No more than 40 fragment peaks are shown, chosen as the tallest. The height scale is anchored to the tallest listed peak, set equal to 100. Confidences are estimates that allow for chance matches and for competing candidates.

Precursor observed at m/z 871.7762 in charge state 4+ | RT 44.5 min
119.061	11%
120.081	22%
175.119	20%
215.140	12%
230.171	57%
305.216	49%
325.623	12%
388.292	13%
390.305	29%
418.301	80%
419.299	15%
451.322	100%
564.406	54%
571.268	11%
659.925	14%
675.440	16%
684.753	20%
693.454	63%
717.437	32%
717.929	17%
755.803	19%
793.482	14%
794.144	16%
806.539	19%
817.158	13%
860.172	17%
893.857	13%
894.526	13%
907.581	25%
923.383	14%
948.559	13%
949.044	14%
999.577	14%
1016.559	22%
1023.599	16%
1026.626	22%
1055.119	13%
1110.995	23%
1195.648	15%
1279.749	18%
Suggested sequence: (+304.21)-LPLK(+304.21)EENGK(+304.21)EVLNAETIEIK(+304.21)
ID confidence: 90%
Formula: C132[13C]28H271N29[15N]8O46
Precursor error: +1.5 ppm
Matched intensity: 55%
Bond coverage: 9 of 19
Protein match: Neural cell adhesion molecule 2 (Ncam2, O35136)
Protein positions: 803-822
Organism: Mus musculus
Observed mass: 3483.076 Da
Order not fixed by the main ion series: P2-E6, G8-E10, V11-E15
Assignments: 451.322 y1, 564.406 y2, 693.454 y3, 806.539 y4, 907.581 y5, 717.437 y10(2+), 1026.626 y13(2+), 684.753 y13(3+), 418.301 b1, 659.925 b6(2+), 675.440 y3-H2O, 390.305 a1, 215.140 internal-TI, 305.216 tag ion

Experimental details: This sample is of Mus musculus origin. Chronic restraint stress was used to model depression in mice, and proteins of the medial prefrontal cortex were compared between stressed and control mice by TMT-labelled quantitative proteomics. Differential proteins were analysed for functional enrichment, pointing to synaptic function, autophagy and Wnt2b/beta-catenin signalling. Experimental condition: material: medial prefrontal cortex. Proteolysis: trypsin. What were the spectra measured on? Orbitrap Fusion Lumos.